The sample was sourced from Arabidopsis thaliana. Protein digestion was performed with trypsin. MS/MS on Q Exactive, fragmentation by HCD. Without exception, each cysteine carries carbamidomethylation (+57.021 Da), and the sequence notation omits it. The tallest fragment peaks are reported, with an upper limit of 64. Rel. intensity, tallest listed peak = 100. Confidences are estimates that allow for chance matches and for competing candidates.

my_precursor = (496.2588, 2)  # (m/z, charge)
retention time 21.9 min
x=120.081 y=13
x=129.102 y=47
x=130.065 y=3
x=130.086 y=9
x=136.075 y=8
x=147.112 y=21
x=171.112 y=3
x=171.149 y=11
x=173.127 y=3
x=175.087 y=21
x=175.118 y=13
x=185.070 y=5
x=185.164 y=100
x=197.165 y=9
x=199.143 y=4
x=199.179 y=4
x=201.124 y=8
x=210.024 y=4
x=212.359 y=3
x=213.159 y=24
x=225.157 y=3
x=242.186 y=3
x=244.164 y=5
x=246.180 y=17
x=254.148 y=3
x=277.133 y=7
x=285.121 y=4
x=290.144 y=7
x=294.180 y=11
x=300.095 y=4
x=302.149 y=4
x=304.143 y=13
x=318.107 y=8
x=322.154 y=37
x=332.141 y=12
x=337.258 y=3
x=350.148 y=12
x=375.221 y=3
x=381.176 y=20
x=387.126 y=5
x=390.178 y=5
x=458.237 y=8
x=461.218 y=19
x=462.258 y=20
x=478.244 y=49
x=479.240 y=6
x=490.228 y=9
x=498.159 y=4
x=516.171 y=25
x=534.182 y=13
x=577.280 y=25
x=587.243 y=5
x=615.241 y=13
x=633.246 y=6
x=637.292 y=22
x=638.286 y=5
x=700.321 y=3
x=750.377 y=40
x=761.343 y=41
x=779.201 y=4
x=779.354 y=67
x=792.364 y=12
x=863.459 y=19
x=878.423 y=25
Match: IVW[Oxidation]DSEVK
Chance of being right: 90%
Modified residues: oxidation on W3
Molecular formula: C45H70N10O15
Precursor error: +0.8 ppm
Protein: ATP synthase epsilon chain, chloroplastic (atpE, P09468)
Protein positions: 13-20
Species: Arabidopsis thaliana
Measured neutral mass: 990.503 Da
Order not fixed by the main ion series: none
Assigned peaks: 129.102 is y1-H2O, 130.086 is y1-NH3, 147.112 is y1, 185.164 is a2, 213.159 is b2, 246.180 is y2, 302.149 is VW[Oxidation] internal, 318.107 is W[Oxidation]D internal, 375.221 is y3, 381.176 is y6-H2O++, 390.178 is y6++, 462.258 is y4, 534.182 is W[Oxidation]DSE internal, 577.280 is y5, 761.343 is y6-H2O, 779.354 is y6, 878.423 is y7